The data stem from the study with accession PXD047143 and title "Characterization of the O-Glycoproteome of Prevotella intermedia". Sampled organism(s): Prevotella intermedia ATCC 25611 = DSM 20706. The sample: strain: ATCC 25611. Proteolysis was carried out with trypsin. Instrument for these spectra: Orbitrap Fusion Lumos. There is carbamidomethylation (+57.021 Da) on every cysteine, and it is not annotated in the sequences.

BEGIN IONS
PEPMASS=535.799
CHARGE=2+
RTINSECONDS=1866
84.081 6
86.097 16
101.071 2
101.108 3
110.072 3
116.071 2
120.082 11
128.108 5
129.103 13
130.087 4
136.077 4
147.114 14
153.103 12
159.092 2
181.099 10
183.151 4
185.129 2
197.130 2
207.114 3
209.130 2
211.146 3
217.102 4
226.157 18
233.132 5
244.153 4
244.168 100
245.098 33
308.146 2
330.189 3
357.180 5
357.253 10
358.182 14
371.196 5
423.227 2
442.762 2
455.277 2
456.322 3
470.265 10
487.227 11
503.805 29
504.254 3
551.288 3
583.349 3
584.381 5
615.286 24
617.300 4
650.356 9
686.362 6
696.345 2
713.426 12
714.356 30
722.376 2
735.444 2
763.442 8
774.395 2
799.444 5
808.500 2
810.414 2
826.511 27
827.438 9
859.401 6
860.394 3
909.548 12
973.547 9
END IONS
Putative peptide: PM(+15.99)IEQVLPK - 0.99
Formula: C48H83N11O14S; Calculated mass: 1069.5842 Da; Share of listed intensity explained: 84%; Bonds covered: 8 of 8; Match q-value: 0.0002; Termini: one end was not made by the enzyme; Order not fixed by the main ion series: none
Assignments: imm(K-NH3) (84.081), imm(L/I) (86.097), imm(Q) (101.071), imm(K) (101.108), y1-H2O+ (129.103), y1-NH3+ (130.087), y1+ (147.114), b2-CH4SO+ (181.099), int LP-CO (183.151), int LP (211.146), a2+ (217.102), y2-H2O+ (226.157), y2+ (244.168), b2+ (245.098), a3+ (330.189), int EQV (357.180), y3+ (357.253), b3+ (358.182), int IEQ (371.196), b4-CH4SO+ (423.227), y4+ (456.322), int IEQV (470.265), b4+ (487.227), precursor-CH4SO++ (503.805), b5-CH4SO+ (551.288), y5+ (584.381), b5+ (615.286), b6-CH4SO+ (650.356), a6+ (686.362), b6-H2O+ (696.345), y6+ (713.426), b6+ (714.356), b7-CH4SO+ (763.442), a7+ (799.444), y7-H2O+ (808.500), b7-NH3+ (810.414), y7+ (826.511), b7+ (827.438), y8-CH4SO+ (909.548), y8+ (973.547)